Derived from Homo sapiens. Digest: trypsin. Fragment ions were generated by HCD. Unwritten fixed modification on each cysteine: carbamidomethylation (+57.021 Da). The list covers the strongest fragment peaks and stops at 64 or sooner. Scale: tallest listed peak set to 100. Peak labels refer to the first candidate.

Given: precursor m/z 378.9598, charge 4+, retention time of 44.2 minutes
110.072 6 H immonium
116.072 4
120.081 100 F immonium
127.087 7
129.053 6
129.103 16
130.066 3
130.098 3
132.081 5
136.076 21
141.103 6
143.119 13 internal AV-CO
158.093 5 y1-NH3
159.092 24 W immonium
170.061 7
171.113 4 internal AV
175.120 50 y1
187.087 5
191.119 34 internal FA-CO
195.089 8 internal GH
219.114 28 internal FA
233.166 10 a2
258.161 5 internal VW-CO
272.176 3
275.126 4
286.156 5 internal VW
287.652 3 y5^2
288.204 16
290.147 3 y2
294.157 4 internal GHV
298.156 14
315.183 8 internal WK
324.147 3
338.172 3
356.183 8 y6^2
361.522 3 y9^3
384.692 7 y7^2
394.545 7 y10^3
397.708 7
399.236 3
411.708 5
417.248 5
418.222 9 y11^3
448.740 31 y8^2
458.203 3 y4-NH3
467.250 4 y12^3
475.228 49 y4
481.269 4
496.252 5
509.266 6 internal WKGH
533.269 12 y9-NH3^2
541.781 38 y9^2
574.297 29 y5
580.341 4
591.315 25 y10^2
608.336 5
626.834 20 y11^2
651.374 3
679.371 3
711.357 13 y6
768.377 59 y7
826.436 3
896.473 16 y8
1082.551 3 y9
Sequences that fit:
1) IFAVWKGHVGQDR [almost certain, 99%]
Modifications: none | Chemical formula: C70H105N21O17 | Calculated monoisotopic mass: 1511.7997 Da | Share of listed intensity explained: 79% | Protein match: Semaphorin-7A (SEMA7A, O75326) | Observed mass: 1511.810 Da | Order taken from the database: G10-Q11